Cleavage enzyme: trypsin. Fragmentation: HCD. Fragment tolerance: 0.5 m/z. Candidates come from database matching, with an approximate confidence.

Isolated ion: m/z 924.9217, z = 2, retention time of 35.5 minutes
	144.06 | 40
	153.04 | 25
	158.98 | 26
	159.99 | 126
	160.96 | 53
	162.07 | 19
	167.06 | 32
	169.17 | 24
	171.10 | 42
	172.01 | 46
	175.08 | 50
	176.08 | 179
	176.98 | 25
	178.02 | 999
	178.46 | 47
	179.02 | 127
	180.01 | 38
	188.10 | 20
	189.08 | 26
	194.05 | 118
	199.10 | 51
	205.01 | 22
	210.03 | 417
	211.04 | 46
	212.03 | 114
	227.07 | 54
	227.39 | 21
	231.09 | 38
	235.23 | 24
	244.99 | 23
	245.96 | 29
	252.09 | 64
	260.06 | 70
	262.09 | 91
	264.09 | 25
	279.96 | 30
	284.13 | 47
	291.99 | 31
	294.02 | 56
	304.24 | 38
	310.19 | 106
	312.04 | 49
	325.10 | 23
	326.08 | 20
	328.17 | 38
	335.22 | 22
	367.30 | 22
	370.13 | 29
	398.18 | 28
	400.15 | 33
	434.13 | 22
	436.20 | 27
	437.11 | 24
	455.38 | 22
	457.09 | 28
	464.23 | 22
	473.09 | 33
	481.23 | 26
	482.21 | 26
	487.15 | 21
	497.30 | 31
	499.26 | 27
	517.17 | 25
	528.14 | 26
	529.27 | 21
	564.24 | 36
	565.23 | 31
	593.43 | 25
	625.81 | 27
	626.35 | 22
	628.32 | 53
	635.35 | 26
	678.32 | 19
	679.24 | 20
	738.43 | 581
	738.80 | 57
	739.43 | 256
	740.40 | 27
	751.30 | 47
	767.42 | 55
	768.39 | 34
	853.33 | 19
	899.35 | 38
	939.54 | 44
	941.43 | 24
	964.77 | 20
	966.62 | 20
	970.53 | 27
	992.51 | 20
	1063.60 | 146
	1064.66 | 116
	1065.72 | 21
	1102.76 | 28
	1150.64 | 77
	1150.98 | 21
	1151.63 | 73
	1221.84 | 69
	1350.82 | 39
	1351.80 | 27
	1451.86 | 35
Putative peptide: (cam)-GGPETEASPLDPHAEER (prob. 55%); else GGPE(cam)TEASPLDPHAEER (prob. 15%)
Neutral mass: 1847.829 Da
Labelled peaks for the leading candidate: 738.43 -> y6, 1063.60 -> y9, 1064.66 -> y9 iso1, 1150.64 -> y10, 628.32 -> b6, 144.06 -> a2, 304.24 -> y2, 398.18 -> b4, 499.26 -> b5, 481.23 -> b5-H2O, 966.62 -> y8